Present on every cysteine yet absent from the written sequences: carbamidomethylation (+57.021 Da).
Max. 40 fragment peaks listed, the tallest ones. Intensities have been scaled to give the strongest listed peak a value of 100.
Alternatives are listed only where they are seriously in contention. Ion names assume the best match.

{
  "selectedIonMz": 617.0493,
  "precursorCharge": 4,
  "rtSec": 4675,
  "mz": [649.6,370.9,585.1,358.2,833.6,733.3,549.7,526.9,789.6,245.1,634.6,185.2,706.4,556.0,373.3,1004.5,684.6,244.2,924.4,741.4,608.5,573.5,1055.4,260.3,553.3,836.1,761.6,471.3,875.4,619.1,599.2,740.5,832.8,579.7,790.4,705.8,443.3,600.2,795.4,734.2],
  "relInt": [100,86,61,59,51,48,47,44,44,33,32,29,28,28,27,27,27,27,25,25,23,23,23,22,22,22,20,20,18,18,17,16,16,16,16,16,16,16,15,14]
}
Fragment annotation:
649.6 → y11 2+ or b11 2+
370.9 → y6 2+
585.1 → y10 2+ or b10 2+
684.6 → b12 2+
924.4 → b8
1055.4 → b9
553.3 → b5
836.1 → y14 2+
471.3 → y12 3+
740.5 → y6
705.8 → y12 2+
795.4 → b7
Putative peptide: SHEQALEEMLEAELDPSQRPR
Match confidence: 99%
Mods: none; Molecular formula: C102H165N31O38S; Bonds covered: 6 of 20; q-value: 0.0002; Organism: Mus musculus; Order not shown by the fragments: S1-A5, L6-E7, L10-A12, E13-D15, P16-R21

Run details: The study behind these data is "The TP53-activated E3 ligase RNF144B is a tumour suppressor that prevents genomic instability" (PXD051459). Source species: Mus musculus. Recorded for this sample: material: oncogene-expressing (E1A, HRas G12V) mouse embryonic fibroblasts; genotype: Rnf144b knockdown (shRNA); medium: DMEM with 10% FBS. Cleavage enzyme: trypsin. These are HCD spectra acquired on Orbitrap Eclipse. Fragments were measured at unit resolution, so match them within 0.5 m/z.